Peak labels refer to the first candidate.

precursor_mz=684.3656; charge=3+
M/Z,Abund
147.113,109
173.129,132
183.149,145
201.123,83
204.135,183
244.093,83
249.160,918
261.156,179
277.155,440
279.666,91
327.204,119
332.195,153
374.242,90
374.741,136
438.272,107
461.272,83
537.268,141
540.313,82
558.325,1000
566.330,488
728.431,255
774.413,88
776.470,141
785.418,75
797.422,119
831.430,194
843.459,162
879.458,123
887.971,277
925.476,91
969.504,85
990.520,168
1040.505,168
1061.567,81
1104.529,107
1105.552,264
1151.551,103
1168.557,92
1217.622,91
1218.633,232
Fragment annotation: 147.11 -> y1, 204.14 -> y2, 374.24 -> y4, 461.27 -> y5, 558.33 -> y6, 279.67 -> y6^2, 728.43 -> y8, 843.46 -> y9, 990.52 -> y10, 1105.55 -> y11, 1218.63 -> y12, 774.41 -> y15^2, 831.43 -> y16^2, 887.97 -> y17^2, 969.50 -> y18^2, 277.16 -> b2, 1061.57 -> b9, 540.31 -> y6-H2O, 327.20 -> y7-H2O^2, 879.46 -> y17-NH3^2, 249.16 -> a2
Match: LYLNSNKLDFDGLPSGIGK
Confidence: near certain
Calculated mass: 2050.0735 Da | Explained intensity: 66% | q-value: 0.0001 | Protein match: Protein flightless-1 homolog (FLII, Q13045) | Protein positions: 297-315 | Protein's organism: Homo sapiens | Measured neutral mass: 2050.075 Da

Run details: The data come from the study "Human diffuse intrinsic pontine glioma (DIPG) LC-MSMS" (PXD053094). Organism(s): Homo sapiens. Conditions of this sample: material: anti-Flag immunoprecipitate from whole-cell lysate; extract: Flag affinity pull-down, SDS-PAGE gel bands. Protease for the digest: trypsin. MS2 spectra: HCD, acquired on Q Exactive HF.